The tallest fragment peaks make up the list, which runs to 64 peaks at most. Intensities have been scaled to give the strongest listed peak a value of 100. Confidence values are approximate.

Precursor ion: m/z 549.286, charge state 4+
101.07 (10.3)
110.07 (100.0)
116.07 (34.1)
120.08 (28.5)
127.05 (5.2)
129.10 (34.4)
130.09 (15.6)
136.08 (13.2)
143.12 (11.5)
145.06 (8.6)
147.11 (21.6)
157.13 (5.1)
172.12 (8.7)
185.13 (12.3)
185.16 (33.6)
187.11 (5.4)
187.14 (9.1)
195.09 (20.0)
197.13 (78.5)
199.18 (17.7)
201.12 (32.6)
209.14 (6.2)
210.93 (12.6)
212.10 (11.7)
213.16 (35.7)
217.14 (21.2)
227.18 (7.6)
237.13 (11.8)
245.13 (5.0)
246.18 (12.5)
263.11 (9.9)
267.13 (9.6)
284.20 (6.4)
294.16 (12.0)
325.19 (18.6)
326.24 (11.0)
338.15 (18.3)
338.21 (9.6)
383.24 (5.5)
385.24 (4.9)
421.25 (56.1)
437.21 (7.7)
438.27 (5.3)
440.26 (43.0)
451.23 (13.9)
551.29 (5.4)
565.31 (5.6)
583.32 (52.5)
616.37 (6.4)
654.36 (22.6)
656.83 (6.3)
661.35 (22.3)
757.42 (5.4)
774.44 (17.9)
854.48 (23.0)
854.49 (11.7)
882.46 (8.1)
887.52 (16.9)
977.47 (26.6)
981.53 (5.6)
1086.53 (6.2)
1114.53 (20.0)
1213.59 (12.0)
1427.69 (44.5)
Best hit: DGTGVRDYIHVVDLAE[+14.0157]GHVK (0.90)
PTMs: methylation on E16 | Elemental formula: C96H152N28O31 | Calculated mass: 2193.1178 Da | Explained intensity: 44% | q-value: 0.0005 | Precursor neutral mass: 2193.115 Da | Residues whose order the peaks leave open: D1-I9
Labelled peaks: imm(H) = 110.07, y1-H2O = 129.10, y1-NH3 = 130.09, imm(Y) = 136.08, a2 = 145.06, y1 = 147.11, y2 = 246.18, int. GHV = 294.16, int. E[+14.0157]GH = 338.15, y3 = 383.24, int. E[+14.0157]GHV = 437.21, y4 = 440.26, int. HVVD = 451.23, y5-H2O = 565.31, y5 = 583.32, y6 = 654.36, b12^2 = 656.83, y8 = 882.46, b9 = 977.47, y9 = 981.53, a10 = 1086.53, b10 = 1114.53, b11 = 1213.59, b13 = 1427.69

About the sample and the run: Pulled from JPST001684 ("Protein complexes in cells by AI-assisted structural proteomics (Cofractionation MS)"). Organism: Bacillus subtilis subsp. subtilis str. 168. Digestion protease: trypsin. Instrument: Q Exactive.